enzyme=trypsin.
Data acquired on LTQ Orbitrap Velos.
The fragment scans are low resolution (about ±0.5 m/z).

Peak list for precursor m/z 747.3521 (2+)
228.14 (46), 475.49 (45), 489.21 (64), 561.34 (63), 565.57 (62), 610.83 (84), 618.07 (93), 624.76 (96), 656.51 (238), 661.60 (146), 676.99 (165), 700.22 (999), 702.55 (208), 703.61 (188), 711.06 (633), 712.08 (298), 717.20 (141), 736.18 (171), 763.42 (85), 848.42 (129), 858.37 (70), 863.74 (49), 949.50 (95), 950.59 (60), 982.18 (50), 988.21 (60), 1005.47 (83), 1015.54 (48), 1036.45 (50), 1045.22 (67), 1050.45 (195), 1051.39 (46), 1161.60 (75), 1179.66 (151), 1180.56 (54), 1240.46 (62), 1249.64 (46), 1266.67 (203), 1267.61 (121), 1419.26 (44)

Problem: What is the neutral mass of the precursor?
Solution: The neutral mass is 1492.690 Da, from (m/z − 1.00728) × 2.

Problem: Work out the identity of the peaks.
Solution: [(489.21, "y(4)"), (618.07, "y(5) +E"), (848.42, "y(7) +TE"), (949.50, "y(8) +T"), (475.49, "y(8)(2+)"), (1050.45, "y(9) +T"), (1179.66, "y(10) +E"), (1266.67, "y(11) +S"), (228.14, "b(2) +NL"), (1005.47, "b(9)"), (1161.60, "y(10)-H2O"), (1249.64, "y(11)-NH3"), (624.76, "y(11)-H2O(2+)"), (858.37, "b(8)-H2O"), (950.59, "y(8) M+1"), (1051.39, "y(9) M+1"), (1180.56, "y(10) M+1"), (1267.61, "y(11) M+1")]

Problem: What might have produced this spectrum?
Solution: {"NLSETTTEEDLNK": 0.99}

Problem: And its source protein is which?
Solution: Polyadenylate-binding protein (POPTR_001G304000, B9GHB4, Populus trichocarpa), residues 210 to 222 (shared; other genes: 4).

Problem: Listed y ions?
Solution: y4, y5, y7, y8, y9, y10 and y11.